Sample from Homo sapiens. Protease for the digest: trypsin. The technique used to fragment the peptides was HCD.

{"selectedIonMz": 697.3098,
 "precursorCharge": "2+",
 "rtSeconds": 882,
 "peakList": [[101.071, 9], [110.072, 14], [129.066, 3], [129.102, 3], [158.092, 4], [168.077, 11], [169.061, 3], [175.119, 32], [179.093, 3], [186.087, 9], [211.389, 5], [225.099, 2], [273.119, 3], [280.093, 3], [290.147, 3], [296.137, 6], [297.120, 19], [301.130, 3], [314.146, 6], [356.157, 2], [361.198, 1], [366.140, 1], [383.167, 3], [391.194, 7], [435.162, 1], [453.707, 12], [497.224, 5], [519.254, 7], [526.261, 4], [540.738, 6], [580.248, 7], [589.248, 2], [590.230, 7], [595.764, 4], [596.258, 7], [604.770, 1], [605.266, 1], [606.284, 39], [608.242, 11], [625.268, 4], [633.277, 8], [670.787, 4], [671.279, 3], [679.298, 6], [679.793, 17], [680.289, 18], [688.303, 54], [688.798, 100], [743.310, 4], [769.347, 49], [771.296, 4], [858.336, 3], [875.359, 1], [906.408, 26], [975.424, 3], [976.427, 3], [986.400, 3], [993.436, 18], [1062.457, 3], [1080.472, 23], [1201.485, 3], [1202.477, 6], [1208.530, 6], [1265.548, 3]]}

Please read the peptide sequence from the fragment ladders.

The precursor at m/z 697.3098 with charge 2+ has a neutral mass of 1392.605 Da.

In the y series, reading runs from the C-terminus and begins at water plus a proton (19.018):
y1 175.119: +156.101 = R
y2 290.147: +115.028 = D
y3 391.194: +101.047 = T
y4 519.254: +128.060 = Q
y5 606.284: +87.030 = S
y6 769.347: +163.063 = Y
y7 906.408: +137.061 = H
y8 993.436: +87.028 = S
y9 1080.472: +87.036 = S
y10 1208.530: +128.058 = Q
y11 1265.548: +57.018 = G
From the final y ion to the full peptide (MH+): 128.06 = Q

b ladder, starting at 1.007 for a proton, read from the N-terminus:
b2 186.087: +185.080 = possibly A + N, or G + Q (order not shown)
b3 314.146: +128.059 = Q
b(n) 625.268: +311.122 = a gap (residues unknown)
b(n) 875.359: +250.091 = possibly S + Y (order not shown)

The peptide that matches is QGQSSHYSQTDR, with a calculated mass of 1392.602 Da.

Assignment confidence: very strong
Peak identities: {"175.119": "y1", "290.147": "y2", "391.194": "y3", "519.254": "y4", "606.284": "y5", "769.347": "y6", "906.408": "y7", "453.707": "y7++", "993.436": "y8", "497.224": "y8++", "1080.472": "y9", "540.738": "y9++", "1208.530": "y10", "604.770": "y10++", "1265.548": "y11", "633.277": "y11++", "186.087": "b2", "314.146": "b3", "625.268": "b6", "875.359": "b8", "273.119": "y2-NH3", "975.424": "y8-H2O", "1062.457": "y9-H2O", "595.764": "y10-H2O++", "596.258": "y10-NH3++", "168.077": "b2-H2O", "169.061": "b2-NH3", "296.137": "b3-H2O", "297.120": "b3-NH3", "383.167": "b4-H2O", "608.242": "b6-NH3", "858.336": "b8-NH3", "986.400": "b9-NH3", "1201.485": "b11-H2O", "1202.477": "b11-NH3", "101.071": "a1", "158.092": "a2", "688.303": "precursor-H2O++", "688.798": "precursor-NH3++", "225.099": "internal SH", "301.130": "internal HY", "110.072": "immonium H", "605.266": "y10++ M+1", "976.427": "y8-H2O M+1"}